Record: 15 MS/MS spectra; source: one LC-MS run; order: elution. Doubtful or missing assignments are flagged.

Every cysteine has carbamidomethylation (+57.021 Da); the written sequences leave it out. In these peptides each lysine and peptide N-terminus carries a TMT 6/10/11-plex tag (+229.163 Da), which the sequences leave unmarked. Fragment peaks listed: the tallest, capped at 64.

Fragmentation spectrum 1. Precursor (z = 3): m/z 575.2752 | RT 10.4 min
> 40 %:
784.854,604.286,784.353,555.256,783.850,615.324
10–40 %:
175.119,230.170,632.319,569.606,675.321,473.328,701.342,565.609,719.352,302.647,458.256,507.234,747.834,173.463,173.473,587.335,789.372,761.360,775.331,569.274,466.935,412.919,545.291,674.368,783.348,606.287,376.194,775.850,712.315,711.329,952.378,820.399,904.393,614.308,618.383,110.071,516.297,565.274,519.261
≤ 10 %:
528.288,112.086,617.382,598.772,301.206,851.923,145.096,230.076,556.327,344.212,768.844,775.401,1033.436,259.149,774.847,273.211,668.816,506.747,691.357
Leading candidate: NNSSSTNNAPMSNR as its M+1 isotope, probability 90% / NNSSSTN(deam)NAPMSNR, probability 10%
Share of listed intensity explained: 33%; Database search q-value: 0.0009; Measured neutral mass: 1722.804 Da (M+1 peak)
Assignments for the leading candidate: 112.09 imm. R-NH3 | 175.12 y1 | 230.17 whole tag | 302.65 y5++ | 344.21 b1 | 376.19 y3 | 458.26 b2 | 507.23 y4 | 545.29 b3 | 604.29 y5 | 614.31 b4-H2O | 632.32 b4 | 675.32 y6 | 691.36 a5 | 701.34 b5-H2O | 719.35 b5 | 789.37 y7 | 820.40 b6

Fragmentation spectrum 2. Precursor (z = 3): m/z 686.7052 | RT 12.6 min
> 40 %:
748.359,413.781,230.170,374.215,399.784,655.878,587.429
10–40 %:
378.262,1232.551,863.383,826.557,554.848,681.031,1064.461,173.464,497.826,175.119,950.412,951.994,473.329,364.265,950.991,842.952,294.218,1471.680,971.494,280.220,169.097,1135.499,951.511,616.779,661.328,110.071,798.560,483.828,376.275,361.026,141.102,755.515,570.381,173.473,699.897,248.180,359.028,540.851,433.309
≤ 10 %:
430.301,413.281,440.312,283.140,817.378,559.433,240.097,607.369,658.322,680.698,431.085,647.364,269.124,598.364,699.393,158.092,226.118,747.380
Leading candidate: KPAAPANSN(deam)STADQAR, probability 99%
Precursor mass error: +1.5 ppm; Share of listed intensity explained: 67%; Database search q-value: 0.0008; Measured neutral mass: 2057.094 Da
Assignments: 141.10 internal PA-CO | 158.09 y1-NH3 | 169.10 internal PA | 175.12 y1 | 230.17 whole tag | 283.14 internal PAN | 294.22 b1++ | 374.22 y3 | 378.26 b3++ | 413.78 b4++ | 497.83 b6++ | 554.85 b7++ | 559.43 a1 | 587.43 b1 | 598.36 b8++ | 616.78 y12++ | 647.36 b9-NH3++ | 655.88 b9++ | 661.33 y6 | 680.70 precursor-H2O+++ | 681.03 precursor-NH3+++ | 699.39 b10++ | 699.90 b10++ 13C | 748.36 y7 | 755.52 b3 | 798.56 a4 | 826.56 b4 | 842.95 b13++ | 863.38 y8 | 950.41 y9 | 1064.46 y10 | 1135.50 y11 | 1232.55 y12 | 1471.68 y15

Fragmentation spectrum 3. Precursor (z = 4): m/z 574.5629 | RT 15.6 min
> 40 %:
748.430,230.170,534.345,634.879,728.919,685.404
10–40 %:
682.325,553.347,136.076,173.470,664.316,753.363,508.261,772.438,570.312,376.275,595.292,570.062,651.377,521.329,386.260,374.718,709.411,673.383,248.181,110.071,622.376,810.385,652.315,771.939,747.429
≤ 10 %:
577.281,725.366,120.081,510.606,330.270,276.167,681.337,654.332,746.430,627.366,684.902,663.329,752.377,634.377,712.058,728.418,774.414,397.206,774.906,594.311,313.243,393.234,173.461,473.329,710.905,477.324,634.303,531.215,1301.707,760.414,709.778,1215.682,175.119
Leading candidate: YDSSASSTYKPN(deam)GTK as its M+1 isotope, probability 85%
Share of listed intensity explained: 39%; Measured neutral mass: 2294.222 Da (M+1 peak)
Assignments: 136.08 imm. Y | 230.17 whole tag | 376.28 y1 | 393.23 b1 | 477.32 y2 | 508.26 b2 | 534.35 y3 | 577.28 b3-H2O | 595.29 b3 | 622.38 internal TYK | 627.37 internal KPN(deam)G | 654.33 a4 | 664.32 b4-H2O | 682.33 b4 | 709.41 internal STYK | 725.37 a5 | 728.42 y5-H2O | 746.43 y5 | 747.43 y5 13C | 753.36 b5 | 774.91 b10++

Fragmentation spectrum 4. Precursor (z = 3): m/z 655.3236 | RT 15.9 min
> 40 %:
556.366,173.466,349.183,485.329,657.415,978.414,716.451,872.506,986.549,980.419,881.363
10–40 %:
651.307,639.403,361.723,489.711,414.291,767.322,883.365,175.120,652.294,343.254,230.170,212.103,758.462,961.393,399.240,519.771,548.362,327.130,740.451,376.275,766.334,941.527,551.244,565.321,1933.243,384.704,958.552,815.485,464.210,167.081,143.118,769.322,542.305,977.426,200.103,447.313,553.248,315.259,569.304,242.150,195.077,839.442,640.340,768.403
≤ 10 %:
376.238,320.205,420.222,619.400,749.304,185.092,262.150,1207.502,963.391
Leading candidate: IAAATTGGNPNDTSN(deam)SSR, probability 99%
Precursor mass error: +2.2 ppm; Share of listed intensity explained: 59%; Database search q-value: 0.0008; Measured neutral mass: 1962.949 Da
Assignments: 175.12 y1 | 212.10 internal NP | 230.17 whole tag | 262.15 y2 | 315.26 a1 | 327.13 internal PND | 343.25 b1 | 349.18 y3 | 414.29 b2 | 464.21 y4 | 485.33 b3 | 489.71 y9++ | 551.24 y5 | 556.37 b4 | 639.40 b5-H2O | 652.29 y6 | 657.42 b5 | 740.45 b6-H2O | 749.30 y7-H2O | 758.46 b6 | 767.32 y7 | 815.49 b7 | 872.51 b8 | 881.36 y8 | 958.55 a9 | 961.39 y9-NH3 | 978.41 y9 | 986.55 b9

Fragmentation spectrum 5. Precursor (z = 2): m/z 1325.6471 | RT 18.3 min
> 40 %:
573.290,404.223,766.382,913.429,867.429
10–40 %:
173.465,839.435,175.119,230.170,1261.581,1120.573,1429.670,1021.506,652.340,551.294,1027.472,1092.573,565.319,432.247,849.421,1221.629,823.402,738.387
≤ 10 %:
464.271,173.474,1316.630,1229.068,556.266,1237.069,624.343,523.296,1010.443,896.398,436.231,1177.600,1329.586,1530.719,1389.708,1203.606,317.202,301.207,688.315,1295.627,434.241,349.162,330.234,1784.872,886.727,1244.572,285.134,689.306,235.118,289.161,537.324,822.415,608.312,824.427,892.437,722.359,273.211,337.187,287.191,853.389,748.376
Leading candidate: GN(deam)FTNTPGVTPAPHNPQDHFNR as its M+2 isotope, probability 40% / GNFTNTPGVTPAPHNPQDHFNR as its M+3 isotope, probability 25% / GNFTN(deam)TPGVTPAPHNPQDHFNR as its M+2 isotope, probability 25%
Measured neutral mass: 2649.280 Da (M+2 peak)
Assignments for the leading candidate: 175.12 y1 | 230.17 whole tag | 287.19 b1 | 289.16 y2 | 349.16 internal PHN | 436.23 y3 | 556.27 y4-NH3 | 573.29 y4 | 688.32 y5 | 892.44 y16++ | 896.40 y7-NH3 | 913.43 y7 | 1010.44 y8-NH3 | 1027.47 y8 | 1229.07 b21-NH3++ | 1261.58 y10 | 1429.67 y12 | 1530.72 y13

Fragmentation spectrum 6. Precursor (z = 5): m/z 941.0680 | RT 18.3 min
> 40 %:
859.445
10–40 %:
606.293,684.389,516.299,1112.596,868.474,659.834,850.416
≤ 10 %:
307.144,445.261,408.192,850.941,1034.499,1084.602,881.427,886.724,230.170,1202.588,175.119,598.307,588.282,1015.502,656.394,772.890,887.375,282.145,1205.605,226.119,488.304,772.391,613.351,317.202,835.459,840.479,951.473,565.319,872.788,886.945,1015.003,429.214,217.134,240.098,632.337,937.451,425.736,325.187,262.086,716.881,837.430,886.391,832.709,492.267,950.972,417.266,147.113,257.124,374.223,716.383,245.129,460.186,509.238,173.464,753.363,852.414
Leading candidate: FDTSAQRPADPQTQQQPQVQQQQSNTQQAPLNPADSHAQR as its M+2 isotope, probability 70% / FDTSAQRPADPQTQQQPQVQQQQSN(deam)TQQAPLNPADSHAQR as its M+1 isotope, probability 5%
Measured neutral mass: 4700.304 Da (M+2 peak)
Assignments for the leading candidate: 175.12 y1 | 230.17 whole tag | 492.27 b2 | 565.32 a3 | 598.31 y5 | 659.83 b10++ | 772.39 b12++ | 772.89 b12++ 13C | 881.43 y8 | 886.95 b14++ | 950.97 b15++ | 951.47 b15++ 13C | 1015.00 b16++ | 1015.50 b16++ 13C | 1205.61 y11

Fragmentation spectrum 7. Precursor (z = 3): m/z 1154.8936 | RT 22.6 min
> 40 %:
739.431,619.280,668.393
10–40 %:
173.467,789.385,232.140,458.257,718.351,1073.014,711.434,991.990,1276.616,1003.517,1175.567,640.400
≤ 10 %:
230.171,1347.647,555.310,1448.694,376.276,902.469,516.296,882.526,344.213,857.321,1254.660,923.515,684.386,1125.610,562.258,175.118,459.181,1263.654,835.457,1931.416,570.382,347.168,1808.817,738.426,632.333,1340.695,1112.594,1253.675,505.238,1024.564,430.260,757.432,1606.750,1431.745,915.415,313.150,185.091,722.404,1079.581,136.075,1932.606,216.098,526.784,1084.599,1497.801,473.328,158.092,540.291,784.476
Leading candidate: NNPLAPSTTQSGQQSDGTTATGDTIAVGGSADGR as its M+1 isotope, probability 95%
Share of listed intensity explained: 72%; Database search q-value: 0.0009; Measured neutral mass: 3461.659 Da (M+1 peak)
Assignments: 158.09 y1-NH3 | 175.12 y1 | 185.09 internal PS | 216.10 internal QS | 230.17 whole tag | 232.14 y2 | 344.21 b1 | 347.17 y3 | 430.26 a2 | 458.26 b2 | 459.18 internal QQSD | 505.24 y5 | 555.31 b3 | 562.26 y6 | 619.28 y7 | 640.40 a4 | 668.39 b4 | 711.43 a5 | 718.35 y8 | 722.40 b5-NH3 | 739.43 b5 | 789.39 y9 | 902.47 y10 | 923.52 b7 | 1003.52 y11 | 1024.56 b8 | 1125.61 b9 | 1175.57 y13 | 1253.68 b10 | 1276.62 y14 | 1340.70 b11 | 1347.65 y15 | 1448.69 y16 | 1808.82 y20

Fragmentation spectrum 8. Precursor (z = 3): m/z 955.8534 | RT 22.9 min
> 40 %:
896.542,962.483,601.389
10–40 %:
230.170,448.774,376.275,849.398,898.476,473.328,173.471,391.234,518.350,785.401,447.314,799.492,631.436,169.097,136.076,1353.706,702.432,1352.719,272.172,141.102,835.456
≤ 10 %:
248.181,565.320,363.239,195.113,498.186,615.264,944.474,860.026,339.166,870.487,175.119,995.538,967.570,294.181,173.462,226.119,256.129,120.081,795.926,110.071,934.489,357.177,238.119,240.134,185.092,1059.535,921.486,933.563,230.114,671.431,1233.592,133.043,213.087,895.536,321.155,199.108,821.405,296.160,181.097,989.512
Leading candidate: M(ox)QTGGELPPPVPASTSTAPPTPQK as its M+2 isotope, probability 90%
Share of listed intensity explained: 61%; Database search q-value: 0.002; Measured neutral mass: 2864.538 Da (M+2 peak)
Assignments: 141.10 internal PA-CO | 169.10 internal PA | 181.10 internal PT-H2O | 195.11 internal PP | 199.11 internal PT | 226.12 internal PQ | 230.11 internal QT | 230.17 whole tag | 238.12 internal PAS-H2O | 256.13 internal PAS | 294.18 internal PPV | 296.16 internal PPT | 357.18 internal GGEL | 376.28 y1 | 391.23 internal PPPV | 448.77 y6++ | 601.39 y3 | 702.43 y4 | 785.40 b6-CH4SO | 799.49 y5 | 821.41 a6 | 849.40 b6 | 896.54 y6 | 934.49 a7 | 944.47 b7-H2O | 962.48 b7 | 967.57 y7 | 995.54 b8-CH4SO | 1059.54 b8 | 1352.72 b11

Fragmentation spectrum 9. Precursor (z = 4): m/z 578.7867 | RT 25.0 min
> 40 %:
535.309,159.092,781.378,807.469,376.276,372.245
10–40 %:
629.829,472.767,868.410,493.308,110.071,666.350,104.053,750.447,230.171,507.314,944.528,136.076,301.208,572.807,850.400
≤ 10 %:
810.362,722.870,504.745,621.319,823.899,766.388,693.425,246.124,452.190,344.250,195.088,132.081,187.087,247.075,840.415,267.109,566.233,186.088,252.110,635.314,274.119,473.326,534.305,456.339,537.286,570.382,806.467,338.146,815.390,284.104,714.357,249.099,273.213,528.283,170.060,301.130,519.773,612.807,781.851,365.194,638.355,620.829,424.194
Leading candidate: AAYMDSWNAEHGGISN(deam)K as its M+2 isotope, probability 85%
Share of listed intensity explained: 65%; Measured neutral mass: 2311.118 Da (M+2 peak)
Assignments: 104.05 imm. M | 110.07 imm. H | 136.08 imm. Y | 159.09 imm. W | 186.09 internal NA | 195.09 internal HG | 230.17 whole tag | 246.12 internal SW-CO | 247.08 internal MD | 249.10 internal EH-H2O | 252.11 internal HGG | 267.11 internal EH | 273.21 a1 | 274.12 internal SW | 301.13 internal WN | 301.21 b1 | 338.15 internal AEH | 344.25 a2 | 365.19 internal HGGI | 372.25 b2 | 376.28 y1 | 452.19 internal NAEH | 507.31 a3 | 535.31 b3 | 638.36 a4 | 666.35 b4 | 781.38 b5 | 781.85 b12++ | 810.36 b13++ | 840.42 a6 | 850.40 b6-H2O | 868.41 b6

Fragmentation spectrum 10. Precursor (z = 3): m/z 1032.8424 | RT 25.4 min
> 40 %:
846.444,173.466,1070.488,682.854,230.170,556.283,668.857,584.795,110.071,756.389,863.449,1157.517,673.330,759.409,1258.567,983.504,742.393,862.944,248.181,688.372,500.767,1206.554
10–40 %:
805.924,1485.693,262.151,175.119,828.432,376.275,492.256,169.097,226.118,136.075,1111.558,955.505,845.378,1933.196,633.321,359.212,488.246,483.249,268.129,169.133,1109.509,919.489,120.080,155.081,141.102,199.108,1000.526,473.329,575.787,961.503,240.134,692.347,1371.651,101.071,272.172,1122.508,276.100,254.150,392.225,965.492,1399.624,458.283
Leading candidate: EVTEASHQGPVFVNLTSPQGDANPESR as its M+1 isotope, probability 99%
Share of listed intensity explained: 70%; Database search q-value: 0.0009; Measured neutral mass: 3095.505 Da (M+1 peak)
Assignments: 101.07 imm. Q | 110.07 imm. H | 120.08 imm. F | 155.08 internal GP | 175.12 y1 | 226.12 internal PQ | 230.17 whole tag | 254.15 internal GPV | 262.15 y2 | 359.21 b1 | 458.28 b2 | 483.25 b7-H2O++ | 488.25 y4 | 492.26 b7++ | 556.28 b8++ | 575.79 b9-H2O++ | 584.80 b9++ | 633.32 b10++ | 673.33 y6 | 682.85 b11++ | 688.37 b4 | 756.39 b12++ | 759.41 b5 | 805.92 b13++ | 828.43 b6-H2O | 845.38 y8 | 846.44 b6 | 862.94 b14++ | 863.45 b14++ 13C | 919.49 b15++ | 955.51 a7 | 961.50 b16-NH3++ | 965.49 b7-H2O | 983.50 b7 | 1070.49 y10 | 1111.56 b8 | 1157.52 y11 | 1258.57 y12 | 1371.65 y13 | 1485.69 y14

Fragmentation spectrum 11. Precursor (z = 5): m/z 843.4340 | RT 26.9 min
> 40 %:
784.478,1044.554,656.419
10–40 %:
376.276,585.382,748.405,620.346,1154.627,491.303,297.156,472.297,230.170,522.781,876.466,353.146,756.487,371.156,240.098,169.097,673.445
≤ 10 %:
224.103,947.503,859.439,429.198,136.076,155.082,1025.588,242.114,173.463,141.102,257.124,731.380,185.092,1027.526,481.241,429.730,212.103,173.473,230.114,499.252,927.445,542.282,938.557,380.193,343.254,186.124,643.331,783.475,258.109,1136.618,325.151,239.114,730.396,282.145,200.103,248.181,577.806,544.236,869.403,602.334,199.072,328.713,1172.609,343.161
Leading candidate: LELAQPGSEPAQTTPTTEITTTQSAEQQPAQQEDK as its M+1 isotope, probability 85%
Share of listed intensity explained: 86%; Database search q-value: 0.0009; Measured neutral mass: 4212.134 Da (M+1 peak)
Assignments: 141.10 internal PA-CO | 155.08 internal PG | 169.10 internal PA | 200.10 internal AQ | 212.10 internal QT-H2O | 224.10 internal PGS-H2O | 230.11 internal QT | 230.17 whole tag | 240.10 internal EQ-H2O | 242.11 internal PGS | 257.12 internal QQ | 258.11 internal EQ | 297.16 internal AQP | 343.25 b1 | 371.16 internal PGSE | 376.28 y1 | 429.20 internal PTTE | 429.73 y5-H2O++ | 472.30 b2 | 491.30 y2 | 499.25 internal PAQTT | 522.78 y7++ | 542.28 internal PTTEI | 577.81 y8-H2O++ | 585.38 b3 | 602.33 y3-H2O | 620.35 y3 | 643.33 internal PTTEIT | 656.42 b4 | 730.40 y4-H2O | 731.38 y4-NH3 | 748.41 y4 | 756.49 a5 | 784.48 b5 | 859.44 y5-NH3 | 876.47 y5 | 938.56 b7 | 947.50 y6 | 1025.59 b8 | 1027.53 y7-NH3 | 1044.55 y7 | 1136.62 b9-H2O | 1154.63 b9 | 1172.61 y8

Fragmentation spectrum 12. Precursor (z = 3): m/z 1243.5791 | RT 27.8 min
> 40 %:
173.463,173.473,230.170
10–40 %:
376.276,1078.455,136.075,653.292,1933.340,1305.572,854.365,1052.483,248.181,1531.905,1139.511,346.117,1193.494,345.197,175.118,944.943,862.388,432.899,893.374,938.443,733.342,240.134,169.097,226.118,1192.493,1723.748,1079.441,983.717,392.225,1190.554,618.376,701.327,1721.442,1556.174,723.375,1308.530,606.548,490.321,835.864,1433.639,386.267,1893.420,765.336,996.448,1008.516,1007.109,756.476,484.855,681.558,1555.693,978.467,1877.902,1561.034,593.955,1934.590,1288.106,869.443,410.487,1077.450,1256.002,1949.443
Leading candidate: N(deam)DLCCGQNLQNCALIPAASEESGGCCGANK as its M+1 isotope, probability 90%
Share of listed intensity explained: 33%; Measured neutral mass: 3727.715 Da (M+1 peak)
Assignments: 230.17 whole tag | 240.13 internal PAA | 345.20 b1 | 346.12 internal CGQ | 376.28 y1 | 490.32 y2 | 618.38 y4 | 733.34 b4 | 862.39 y15++ | 893.37 b5 | 938.44 y6 | 1052.48 y8 | 1078.46 b7 | 1139.51 y9 | 1192.49 b8 | 1193.49 b8 13C | 1305.57 b9 | 1433.64 b10 | 1555.69 y13 | 1723.75 y15

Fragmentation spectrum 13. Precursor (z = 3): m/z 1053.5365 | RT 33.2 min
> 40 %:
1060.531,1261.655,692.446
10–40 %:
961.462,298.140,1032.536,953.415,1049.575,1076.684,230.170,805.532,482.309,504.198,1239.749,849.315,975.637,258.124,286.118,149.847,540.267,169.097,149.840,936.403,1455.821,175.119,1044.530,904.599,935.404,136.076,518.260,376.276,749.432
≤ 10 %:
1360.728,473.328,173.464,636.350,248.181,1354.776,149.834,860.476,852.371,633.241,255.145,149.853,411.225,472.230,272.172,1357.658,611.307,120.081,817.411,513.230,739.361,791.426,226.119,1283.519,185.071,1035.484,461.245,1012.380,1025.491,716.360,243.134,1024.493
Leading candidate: GACPTTSGVPAEIEAQVPN(deam)SNVIFSNIR, probability 90%
Precursor mass error: -1.3 ppm; Share of listed intensity explained: 44%; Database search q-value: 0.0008; Measured neutral mass: 3157.588 Da
Assignments: 120.08 imm. F | 175.12 y1 | 230.17 whole tag | 298.14 internal PAE | 411.23 internal PAEI | 513.23 internal PN(deam)SNV | 518.26 b3 | 540.27 internal PAEIE | 611.31 internal PAEIEA | 636.35 y5 | 716.36 b5 | 749.43 y6 | 817.41 b6 | 961.46 b8 | 1032.54 a9 | 1049.58 y9 | 1060.53 b9 | 1261.66 y11 | 1357.66 b12 | 1360.73 y12

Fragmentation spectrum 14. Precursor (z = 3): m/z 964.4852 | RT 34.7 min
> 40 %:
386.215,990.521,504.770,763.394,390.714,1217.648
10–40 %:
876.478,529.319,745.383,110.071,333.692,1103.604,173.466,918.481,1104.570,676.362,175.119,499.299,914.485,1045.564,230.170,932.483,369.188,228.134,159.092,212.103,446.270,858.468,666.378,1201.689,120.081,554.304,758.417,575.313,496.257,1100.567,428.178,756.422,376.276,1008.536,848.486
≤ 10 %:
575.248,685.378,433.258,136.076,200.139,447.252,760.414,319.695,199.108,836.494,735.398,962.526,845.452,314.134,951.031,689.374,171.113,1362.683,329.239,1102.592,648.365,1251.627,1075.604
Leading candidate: VNETSIN(deam)LNPTDNFWGTAWIPNR as its M+2 isotope, probability 35% / VNETSINLN(deam)PTDNFWGTAWIPNR as its M+2 isotope, probability 35% / VNETSINLNPTDN(deam)FWGTAWIPNR as its M+2 isotope, probability 10% / VNETSINLNPTDNFWGTAWIPNR as its M+3 isotope, probability 5%
Measured neutral mass: 2890.434 Da (M+2 peak)
Assignments for the leading candidate: 120.08 imm. F | 159.09 imm. W | 175.12 y1 | 230.17 whole tag | 314.13 internal PTD | 329.24 b1 | 369.19 y3-NH3 | 386.22 y3 | 428.18 internal NPTD | 499.30 y4 | 575.25 internal PTDNF | 685.38 y5 | 756.42 y6 | 914.49 y8 | 1100.57 y9

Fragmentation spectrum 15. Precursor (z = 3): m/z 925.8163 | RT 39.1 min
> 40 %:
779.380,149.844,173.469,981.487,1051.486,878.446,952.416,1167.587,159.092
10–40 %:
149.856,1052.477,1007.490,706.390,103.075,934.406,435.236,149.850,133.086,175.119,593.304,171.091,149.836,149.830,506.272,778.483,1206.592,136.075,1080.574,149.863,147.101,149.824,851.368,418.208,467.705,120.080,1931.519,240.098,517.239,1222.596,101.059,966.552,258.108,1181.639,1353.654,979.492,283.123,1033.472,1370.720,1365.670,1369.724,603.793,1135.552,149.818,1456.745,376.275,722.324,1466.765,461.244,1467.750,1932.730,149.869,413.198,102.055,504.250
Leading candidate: ATDFDVEQALSSTTNANYTLIIR as its M+3 isotope, probability 75% / ATDFDVEQALSSTTNAN(deam)YTLIIR as its M+2 isotope, probability 10%
Measured neutral mass: 2774.427 Da (M+3 peak)
Assignments for the leading candidate: 102.06 imm. E | 120.08 imm. F | 136.08 imm. Y | 175.12 y1 | 778.48 y6 | 779.38 b5 | 878.45 b6 | 979.49 a7 | 1007.49 b7 | 1135.55 b8 | 1206.59 b9

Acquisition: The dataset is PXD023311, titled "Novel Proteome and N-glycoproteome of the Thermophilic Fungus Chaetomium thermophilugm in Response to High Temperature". The sample was taken from Thermochaetoides thermophila. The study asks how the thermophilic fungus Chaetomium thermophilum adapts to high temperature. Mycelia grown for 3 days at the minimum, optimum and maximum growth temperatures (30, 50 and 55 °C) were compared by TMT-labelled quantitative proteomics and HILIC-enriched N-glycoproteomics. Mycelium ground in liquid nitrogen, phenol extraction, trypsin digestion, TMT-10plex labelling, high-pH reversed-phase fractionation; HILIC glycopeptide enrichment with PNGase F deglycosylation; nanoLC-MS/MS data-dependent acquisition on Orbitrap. Experimental condition: strain: CGMCC 3.17990; material: mycelium; medium: CCM medium; time: 3 days growth; temperature: 30, 50 and 55 °C mixed in one TMT set; fraction: 3. The proteins were cleaved with trypsin. Mass spectrometer: Q Exactive Plus. Fragmentation method: HCD.